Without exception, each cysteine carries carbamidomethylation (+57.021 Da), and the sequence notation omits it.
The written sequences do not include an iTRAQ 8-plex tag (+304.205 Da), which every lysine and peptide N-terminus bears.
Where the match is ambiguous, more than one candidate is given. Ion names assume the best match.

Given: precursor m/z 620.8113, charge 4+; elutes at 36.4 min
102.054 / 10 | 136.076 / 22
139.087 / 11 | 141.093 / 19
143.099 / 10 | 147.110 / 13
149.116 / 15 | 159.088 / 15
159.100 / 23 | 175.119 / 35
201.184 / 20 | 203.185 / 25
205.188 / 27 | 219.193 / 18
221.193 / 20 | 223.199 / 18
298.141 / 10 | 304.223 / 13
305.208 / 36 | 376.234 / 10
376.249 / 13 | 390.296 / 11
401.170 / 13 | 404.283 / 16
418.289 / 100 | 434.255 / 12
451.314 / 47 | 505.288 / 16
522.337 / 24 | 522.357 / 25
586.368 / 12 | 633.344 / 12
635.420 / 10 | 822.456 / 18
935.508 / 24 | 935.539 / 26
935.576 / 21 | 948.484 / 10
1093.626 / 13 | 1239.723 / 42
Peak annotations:
y1 +K: 451.31
b1 +A: 376.25
b2 +E: 505.29
b3 +Q: 633.34
Imm-E: 102.05
Sequence: AEQEEGMQFWVSSESK [0.90]
Elemental formula: C94[13C]14H166N26[15N]2O36S; Precursor error: +0.4 ppm; Intensity explained: 12%; Bond coverage: 4 of 15; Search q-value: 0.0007; Taxon: Felis catus

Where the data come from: The sample was obtained from Felis catus. The enzyme used for digestion was trypsin. Instrument: TripleTOF 5600.